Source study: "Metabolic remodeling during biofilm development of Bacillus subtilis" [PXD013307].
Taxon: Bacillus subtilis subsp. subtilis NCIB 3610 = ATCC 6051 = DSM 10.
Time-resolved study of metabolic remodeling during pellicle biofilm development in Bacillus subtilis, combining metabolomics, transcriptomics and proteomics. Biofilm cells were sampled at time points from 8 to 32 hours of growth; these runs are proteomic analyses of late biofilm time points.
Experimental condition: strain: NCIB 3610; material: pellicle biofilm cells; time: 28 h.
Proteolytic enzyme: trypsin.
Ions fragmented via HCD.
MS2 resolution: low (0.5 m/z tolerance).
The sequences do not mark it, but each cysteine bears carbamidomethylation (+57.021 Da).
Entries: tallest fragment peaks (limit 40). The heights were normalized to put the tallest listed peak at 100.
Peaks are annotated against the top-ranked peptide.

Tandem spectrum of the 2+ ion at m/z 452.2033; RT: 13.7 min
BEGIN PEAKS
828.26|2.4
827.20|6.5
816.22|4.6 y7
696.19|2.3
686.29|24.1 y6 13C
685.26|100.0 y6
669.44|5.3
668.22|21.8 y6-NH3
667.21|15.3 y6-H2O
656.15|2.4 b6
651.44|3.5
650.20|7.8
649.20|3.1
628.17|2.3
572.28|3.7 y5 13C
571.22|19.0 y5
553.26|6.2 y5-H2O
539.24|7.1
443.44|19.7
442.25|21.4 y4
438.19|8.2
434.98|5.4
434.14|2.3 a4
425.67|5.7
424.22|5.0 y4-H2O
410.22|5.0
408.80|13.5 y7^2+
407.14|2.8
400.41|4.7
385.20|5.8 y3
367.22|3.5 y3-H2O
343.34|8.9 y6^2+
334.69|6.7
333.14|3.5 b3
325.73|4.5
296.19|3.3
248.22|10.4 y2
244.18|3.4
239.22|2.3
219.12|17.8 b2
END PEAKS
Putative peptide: SMNEGHTK
Estimated confidence: 99%
Modifications: none
Calculated monoisotopic mass: 902.3916 Da
Matched intensity: 72%
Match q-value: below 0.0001
From protein: Aspartate aminotransferase (aspB, P53001)
Protein positions: 55-62
Measured neutral mass: 902.392 Da